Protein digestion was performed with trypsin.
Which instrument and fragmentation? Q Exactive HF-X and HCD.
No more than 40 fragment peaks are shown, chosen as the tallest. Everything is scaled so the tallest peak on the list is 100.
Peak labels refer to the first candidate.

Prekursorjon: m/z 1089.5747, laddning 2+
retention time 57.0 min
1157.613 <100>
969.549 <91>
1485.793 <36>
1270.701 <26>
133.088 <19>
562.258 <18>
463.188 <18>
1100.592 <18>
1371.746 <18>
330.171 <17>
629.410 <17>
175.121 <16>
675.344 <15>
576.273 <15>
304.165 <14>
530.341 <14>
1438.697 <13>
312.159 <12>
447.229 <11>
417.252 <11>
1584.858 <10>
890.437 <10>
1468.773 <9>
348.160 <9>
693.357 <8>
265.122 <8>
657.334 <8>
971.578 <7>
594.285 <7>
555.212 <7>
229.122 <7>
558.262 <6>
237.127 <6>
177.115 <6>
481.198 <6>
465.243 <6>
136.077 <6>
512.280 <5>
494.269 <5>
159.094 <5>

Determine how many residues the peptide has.
Residues: 19.

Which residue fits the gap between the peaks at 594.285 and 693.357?
The spacing comes out at 99.072. That corresponds to valine (V), residue mass 99.068.

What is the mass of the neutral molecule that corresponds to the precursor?
Subtract 1.00728 from the m/z and multiply the result by 2: 2177.135 Da.

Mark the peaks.
175.121 = y1+ +R, 304.165 = y2+ +E, 417.252 = y3+ +I, 530.341 = y4+ +L, 629.410 = y5+ +V, 969.549 = y8+ +PQD, 1100.592 = y9+ +M, 1157.613 = y10+ +G, 1270.701 = y11+ +I, 1371.746 = y12+ +T, 1485.793 = y13+ +N, 1584.858 = y14+ +V, 229.122 = b2+ +ID, 330.171 = b3+ +T, 594.285 = b5+ +YT, 693.357 = b6+ +V, 1468.773 = y13-NH3+, 312.159 = b3-H2O+, 576.273 = b5-H2O+, 675.344 = b6-H2O+, 890.437 = b8-H2O+, 237.127 = TY-CO internal, 265.122 = TY internal, 465.243 = TYTV internal, 481.198 = DTYT internal, 136.077 = imm. Y

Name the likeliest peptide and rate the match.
{"IDTYTVNTIGMPQDVLIER": "99%"}